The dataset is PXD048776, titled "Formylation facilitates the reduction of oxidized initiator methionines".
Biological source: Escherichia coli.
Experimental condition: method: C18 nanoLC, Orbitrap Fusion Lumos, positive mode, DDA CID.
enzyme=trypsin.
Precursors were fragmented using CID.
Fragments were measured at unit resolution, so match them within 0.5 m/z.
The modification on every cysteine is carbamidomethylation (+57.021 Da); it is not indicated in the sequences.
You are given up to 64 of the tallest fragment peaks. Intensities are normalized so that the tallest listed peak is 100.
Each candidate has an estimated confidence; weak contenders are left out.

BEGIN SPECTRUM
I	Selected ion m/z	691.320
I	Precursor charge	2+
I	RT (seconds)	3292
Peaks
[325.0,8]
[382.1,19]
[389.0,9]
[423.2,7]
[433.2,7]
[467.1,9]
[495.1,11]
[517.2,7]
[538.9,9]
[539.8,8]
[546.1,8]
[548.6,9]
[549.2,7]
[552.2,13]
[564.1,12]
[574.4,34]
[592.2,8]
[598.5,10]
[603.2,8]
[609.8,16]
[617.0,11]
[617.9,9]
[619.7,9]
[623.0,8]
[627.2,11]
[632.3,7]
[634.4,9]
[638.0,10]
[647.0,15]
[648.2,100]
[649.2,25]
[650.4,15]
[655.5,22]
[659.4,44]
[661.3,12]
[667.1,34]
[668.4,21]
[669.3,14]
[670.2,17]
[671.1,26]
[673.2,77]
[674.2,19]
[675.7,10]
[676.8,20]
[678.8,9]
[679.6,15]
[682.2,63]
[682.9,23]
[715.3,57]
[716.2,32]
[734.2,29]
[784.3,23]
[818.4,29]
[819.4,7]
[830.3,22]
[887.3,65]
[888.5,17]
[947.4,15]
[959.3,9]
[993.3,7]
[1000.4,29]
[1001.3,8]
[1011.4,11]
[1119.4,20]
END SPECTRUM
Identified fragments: y3 at 423.2, b5-H2O at 546.1, b5 at 564.1, y5 at 648.2, y5 isotope at 649.2, precursor-H2O^2 at 682.2, b7 at 734.2, y7 at 818.4, y7 isotope at 819.4, y8 at 947.4, b9 at 959.3, y10 at 1119.4
Best hit: M[+15.9949]DN[+0.9840]GEGLPQYIK (prob. 95%)
PTMs: oxidation on M1 and deamidation on N3
Theoretical neutral mass: 1380.6231 Da
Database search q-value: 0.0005
From protein: Fumarate hydratase class I, aerobic (fumA, Q8X4P8)
Protein's organism: Escherichia coli
Precursor neutral mass: 1380.625 Da
Residues the ladder does not order: M1-D2, N3-G4, G6-L7, P8-Q9, Y10-K12